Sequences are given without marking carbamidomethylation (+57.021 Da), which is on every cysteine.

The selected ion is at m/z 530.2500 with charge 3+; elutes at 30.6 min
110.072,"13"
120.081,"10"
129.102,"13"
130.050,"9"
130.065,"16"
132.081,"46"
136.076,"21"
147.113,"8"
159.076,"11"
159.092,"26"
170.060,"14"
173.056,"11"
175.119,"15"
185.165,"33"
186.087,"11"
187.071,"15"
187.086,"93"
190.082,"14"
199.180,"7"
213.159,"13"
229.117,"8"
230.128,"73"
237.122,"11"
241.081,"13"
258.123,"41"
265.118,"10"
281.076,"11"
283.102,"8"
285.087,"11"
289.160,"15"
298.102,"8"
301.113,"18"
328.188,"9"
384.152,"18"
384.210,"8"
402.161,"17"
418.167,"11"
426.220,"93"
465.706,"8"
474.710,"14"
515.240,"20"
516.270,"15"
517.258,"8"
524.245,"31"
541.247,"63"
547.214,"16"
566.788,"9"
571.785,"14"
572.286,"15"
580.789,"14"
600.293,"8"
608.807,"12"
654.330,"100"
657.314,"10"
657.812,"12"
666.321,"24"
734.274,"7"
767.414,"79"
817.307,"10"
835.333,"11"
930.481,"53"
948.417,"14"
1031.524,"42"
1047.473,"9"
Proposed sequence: AWDGQTYIIDHNR
Confidence in the match: good, 90%
Mass error: -9.3 ppm
Explained intensity: 62%
Source protein: KICSTOR complex protein ITFG2 (ITFG2, Q969R8)
Observed mass: 1587.728 Da
Stretches of unproven order: A1-W2, G4-Q5
Assignments:
175.12 → y1
289.16 → y2
426.22 → y3
541.25 → y4
654.33 → y5
767.41 → y6
384.21 → y6++
930.48 → y7
1031.52 → y8
516.27 → y8++
608.81 → y10++
666.32 → y11++
258.12 → b2
571.79 → y9-NH3++
600.29 → y10-NH3++
657.31 → y11-H2O++
657.81 → y11-NH3++
230.13 → a2
524.25 → precursor-H2O+++
173.06 → int(DG)
186.09 → int(GQ)
229.12 → int(ID)
237.12 → int(TY-CO)
265.12 → int(TY)
301.11 → int(DGQ)
402.16 → int(DGQT)
110.07 → H immonium
136.08 → Y immonium
159.09 → W immonium
572.29 → y9-NH3++ isotope

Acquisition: The sample analysed here came from Homo sapiens. Fragmented using HCD.